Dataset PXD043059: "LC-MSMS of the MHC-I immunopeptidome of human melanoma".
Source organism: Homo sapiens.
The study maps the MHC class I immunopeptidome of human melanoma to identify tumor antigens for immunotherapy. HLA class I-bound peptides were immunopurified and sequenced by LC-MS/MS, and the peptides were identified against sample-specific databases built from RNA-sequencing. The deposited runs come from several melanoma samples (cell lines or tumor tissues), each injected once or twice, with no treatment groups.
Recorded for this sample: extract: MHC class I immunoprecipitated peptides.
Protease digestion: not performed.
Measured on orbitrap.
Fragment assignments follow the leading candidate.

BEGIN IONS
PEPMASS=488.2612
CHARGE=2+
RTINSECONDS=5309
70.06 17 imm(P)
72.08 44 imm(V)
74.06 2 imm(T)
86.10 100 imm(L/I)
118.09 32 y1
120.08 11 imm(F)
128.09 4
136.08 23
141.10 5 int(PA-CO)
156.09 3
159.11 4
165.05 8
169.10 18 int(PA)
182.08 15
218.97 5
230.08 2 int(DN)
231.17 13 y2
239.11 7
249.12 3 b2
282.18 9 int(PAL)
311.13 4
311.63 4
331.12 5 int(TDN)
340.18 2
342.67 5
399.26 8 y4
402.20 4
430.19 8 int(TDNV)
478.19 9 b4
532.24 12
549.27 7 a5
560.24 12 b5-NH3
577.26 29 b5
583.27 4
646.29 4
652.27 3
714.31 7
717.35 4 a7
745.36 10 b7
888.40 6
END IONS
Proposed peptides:
  FTDNVPALV (prob. 99%)
Mods: none | Chemical formula: C45H70N10O14 | Explained intensity: 74% | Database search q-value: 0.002 | Source protein: MMS19 nucleotide excision repair protein homolog (MMS19, Q96T76) | Protein positions: 869-877 | Neutral mass: 974.508 Da